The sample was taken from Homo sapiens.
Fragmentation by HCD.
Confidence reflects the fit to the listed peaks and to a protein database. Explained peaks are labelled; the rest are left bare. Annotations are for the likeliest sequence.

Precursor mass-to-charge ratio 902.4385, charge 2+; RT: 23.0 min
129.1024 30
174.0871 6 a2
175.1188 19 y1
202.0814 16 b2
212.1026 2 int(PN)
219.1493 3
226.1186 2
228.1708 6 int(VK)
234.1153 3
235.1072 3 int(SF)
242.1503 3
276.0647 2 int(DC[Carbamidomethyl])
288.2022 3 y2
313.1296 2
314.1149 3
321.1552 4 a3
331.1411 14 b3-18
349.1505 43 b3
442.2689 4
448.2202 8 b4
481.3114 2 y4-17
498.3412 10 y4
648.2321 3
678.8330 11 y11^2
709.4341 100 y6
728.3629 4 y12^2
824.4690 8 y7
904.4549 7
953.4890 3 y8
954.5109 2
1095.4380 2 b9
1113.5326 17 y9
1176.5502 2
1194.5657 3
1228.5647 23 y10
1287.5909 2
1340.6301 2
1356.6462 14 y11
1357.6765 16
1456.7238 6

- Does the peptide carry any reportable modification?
  Yes (carbamidomethylation on C7).

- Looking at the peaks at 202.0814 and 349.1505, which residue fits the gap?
  The spacing comes out at 147.0691. That corresponds to phenylalanine (F), residue mass 147.0684.

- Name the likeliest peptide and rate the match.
  NSFVKDC[Carbamidomethyl]EDPNPLIR [0.99]

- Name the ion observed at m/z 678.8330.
  Assignment for m/z 678.8330: y11^2, i.e. the last 11 residues (KDCEDPNPLIR), charge 2+.

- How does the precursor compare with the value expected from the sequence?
  Calculated m/z 902.4383 implies an error of +0.2 ppm.